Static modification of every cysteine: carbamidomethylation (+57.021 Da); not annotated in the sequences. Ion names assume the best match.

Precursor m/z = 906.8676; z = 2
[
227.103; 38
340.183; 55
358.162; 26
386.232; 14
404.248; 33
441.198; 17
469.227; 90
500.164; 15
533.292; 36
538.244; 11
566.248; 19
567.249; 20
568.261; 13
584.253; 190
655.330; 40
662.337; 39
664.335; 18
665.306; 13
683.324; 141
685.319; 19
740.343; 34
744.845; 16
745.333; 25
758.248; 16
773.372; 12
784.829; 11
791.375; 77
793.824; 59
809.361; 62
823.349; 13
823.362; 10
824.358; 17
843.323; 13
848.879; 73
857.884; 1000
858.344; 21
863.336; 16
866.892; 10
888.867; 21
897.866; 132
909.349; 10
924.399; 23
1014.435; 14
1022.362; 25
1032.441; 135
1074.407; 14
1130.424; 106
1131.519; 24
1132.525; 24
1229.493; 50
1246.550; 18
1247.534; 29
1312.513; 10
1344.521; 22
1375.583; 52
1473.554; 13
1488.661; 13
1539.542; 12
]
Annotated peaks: 404.248 -> y3 | 533.292 -> y4 | 662.337 -> y5 | 791.375 -> y6 | 1130.424 -> y9 | 1229.493 -> y10 | 1344.521 -> y11 | 1473.554 -> y12 | 793.824 -> y13^2 | 858.344 -> y14^2 | 227.103 -> b2 | 340.183 -> b3 | 469.227 -> b4 | 584.253 -> b5 | 683.324 -> b6 | 740.343 -> b7 | 1022.362 -> b9 | 386.232 -> y3-H2O | 773.372 -> y6-H2O | 1032.441 -> y9-H3PO4 | 1131.519 -> y10-H3PO4 | 1246.550 -> y11-H3PO4 | 1375.583 -> y12-H3PO4 | 1488.661 -> y13-H3PO4 | 744.845 -> y13-H3PO4^2 | 566.248 -> b5-H2O | 665.306 -> b6-H2O | 809.361 -> b8-H3PO4 | 924.399 -> b9-H3PO4 | 784.829 -> b14-H3PO4^2 | 655.330 -> a6 | 857.884 -> parent-H3PO4^2 | 897.866 -> parent-H2O^2 | 358.162 -> int(IED) | 1132.525 -> y10-H3PO4 isotope
Candidate: PEIEDVGS[+79.9663]DEEEEKK
P(correct): 99%
Mods: phosphorylation on S8
Calculated mass: 1811.7350 Da
Cleavages seen: 11 of 14
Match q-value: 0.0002
Residues whose order the peaks leave open: S8-D9, E13-K15

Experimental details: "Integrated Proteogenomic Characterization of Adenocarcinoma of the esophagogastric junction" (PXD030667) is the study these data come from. In terms of species, the sample is from Homo sapiens. The enzyme used for digestion was trypsin. Data were collected on autoflex.